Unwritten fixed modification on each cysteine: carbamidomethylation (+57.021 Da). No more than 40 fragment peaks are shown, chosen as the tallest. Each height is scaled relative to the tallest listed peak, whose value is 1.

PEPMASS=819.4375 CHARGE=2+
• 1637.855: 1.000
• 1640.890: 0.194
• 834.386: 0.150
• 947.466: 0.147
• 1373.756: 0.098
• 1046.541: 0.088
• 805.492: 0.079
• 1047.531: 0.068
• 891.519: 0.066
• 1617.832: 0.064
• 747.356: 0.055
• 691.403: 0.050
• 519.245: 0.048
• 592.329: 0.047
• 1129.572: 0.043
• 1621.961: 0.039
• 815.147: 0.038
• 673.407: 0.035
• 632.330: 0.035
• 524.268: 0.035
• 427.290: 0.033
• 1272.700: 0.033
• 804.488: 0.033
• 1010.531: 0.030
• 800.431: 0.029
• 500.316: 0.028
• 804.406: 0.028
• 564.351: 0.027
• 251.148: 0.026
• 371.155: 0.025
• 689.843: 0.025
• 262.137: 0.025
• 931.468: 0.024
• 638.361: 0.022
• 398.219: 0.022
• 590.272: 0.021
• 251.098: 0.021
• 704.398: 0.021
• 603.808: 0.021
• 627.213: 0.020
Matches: {"YTLK(+86.04)VLSDLGEGEK": "90%"}
Precursor mass error: +2.7 ppm
Matched intensity: 29%
Bonds covered: 7 of 13
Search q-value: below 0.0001
Source protein: Plastin-1 (Pls1, Q3V0K9)
Protein positions: 504-517
Neutral mass: 1636.860 Da
Order not shown by the fragments: Y1-T2, L3-K4, G10-K14
Peak identities:
* 519.245 = y5
* 632.330 = y6
* 747.356 = y7
* 834.386 = y8
* 947.466 = y9
* 1046.541 = y10
* 1373.756 = y12
* 592.329 = b4
* 691.403 = b5
* 804.488 = b6
* 891.519 = b7
* 427.290 = LK(+86.04)V internal

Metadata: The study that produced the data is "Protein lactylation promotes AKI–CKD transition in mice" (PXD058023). In terms of species, the sample is from Mus musculus. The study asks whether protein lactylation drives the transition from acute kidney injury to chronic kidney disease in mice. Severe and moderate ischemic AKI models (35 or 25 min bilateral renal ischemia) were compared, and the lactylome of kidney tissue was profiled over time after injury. Recorded for this sample: material: kidney. Proteins were cut into peptides with trypsin. Measurements were performed with timsTOF Pro as the instrument. Peaks come from MaxQuant's processed lists, in which most multiply charged fragments are given as 1+.